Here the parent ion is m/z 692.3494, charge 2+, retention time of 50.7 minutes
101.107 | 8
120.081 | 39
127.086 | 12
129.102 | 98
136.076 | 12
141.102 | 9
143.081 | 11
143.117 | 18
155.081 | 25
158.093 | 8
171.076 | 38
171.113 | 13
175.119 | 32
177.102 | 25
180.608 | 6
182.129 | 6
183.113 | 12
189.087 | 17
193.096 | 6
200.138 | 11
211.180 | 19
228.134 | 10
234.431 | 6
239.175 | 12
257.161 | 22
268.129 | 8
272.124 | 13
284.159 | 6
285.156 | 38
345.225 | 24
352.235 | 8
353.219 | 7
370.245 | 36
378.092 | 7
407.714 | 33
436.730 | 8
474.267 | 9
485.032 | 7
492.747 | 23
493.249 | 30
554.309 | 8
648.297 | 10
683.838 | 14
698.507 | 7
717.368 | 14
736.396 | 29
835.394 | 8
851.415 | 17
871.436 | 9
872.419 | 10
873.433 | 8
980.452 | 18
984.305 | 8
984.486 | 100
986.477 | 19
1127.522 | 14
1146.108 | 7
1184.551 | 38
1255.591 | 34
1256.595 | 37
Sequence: KAGFEDYVEGLR (very strong, 99%)
PTMs: none
Calculated monoisotopic mass: 1382.6830 Da
Precursor mass error: +0.9 ppm
Neutral mass: 1382.684 Da
Termini: one end was not made by the enzyme
Peak labels:
101.107 | 8 <a(1)>
120.081 | 39 <Imm-F>
127.086 | 12 <?>
129.102 | 98 <?>
136.076 | 12 <Imm-Y>
141.102 | 9 <?>
143.081 | 11 <?>
143.117 | 18 <?>
155.081 | 25 <?>
158.093 | 8 <y(1)-NH3>
171.076 | 38 <?>
171.113 | 13 <?>
175.119 | 32 <y(1)>
177.102 | 25 <?>
180.608 | 6 <?>
182.129 | 6 <b(2)-H2O>
183.113 | 12 <b(2)-NH3>
189.087 | 17 <?>
193.096 | 6 <?>
200.138 | 11 <b(2)>
211.180 | 19 <?>
228.134 | 10 <?>
234.431 | 6 <?>
239.175 | 12 <?>
257.161 | 22 <b(3)>
268.129 | 8 <?>
272.124 | 13 <?>
284.159 | 6 <?>
285.156 | 38 <?>
345.225 | 24 <y(3)>
352.235 | 8 <?>
353.219 | 7 <?>
370.245 | 36 <?>
378.092 | 7 <?>
407.714 | 33 <?>
436.730 | 8 <?>
474.267 | 9 <y(4)>
485.032 | 7 <?>
492.747 | 23 <?>
493.249 | 30 <?>
554.309 | 8 <?>
648.297 | 10 <b(6)>
683.838 | 14 <parent-NH3²⁺>
698.507 | 7 <?>
717.368 | 14 <?>
736.396 | 29 <y(6)>
835.394 | 8 <?>
851.415 | 17 <y(7)>
871.436 | 9 <?>
872.419 | 10 <?>
873.433 | 8 <?>
980.452 | 18 <y(8)>
984.305 | 8 <?>
984.486 | 100 <?>
986.477 | 19 <?>
1127.522 | 14 <y(9)>
1146.108 | 7 <?>
1184.551 | 38 <y(10)>
1255.591 | 34 <y(11)>
1256.595 | 37 <y(11) 13C>

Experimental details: Bone powder decalcified with 0.5 M EDTA, collagen gelatinized at 80°C in ammonium bicarbonate, trypsin digestion, SDB StageTip desalting; nanoLC (EASY-nLC1000) MS/MS on Q Exactive. Experimental condition: material: bone; organism: Xiphias gladius (swordfish); extract: EDTA-decalcified, heat-gelatinized collagen, trypsin digest. Digestion enzyme: trypsin. Mass spectrometer Q Exactive, fragmentation HCD.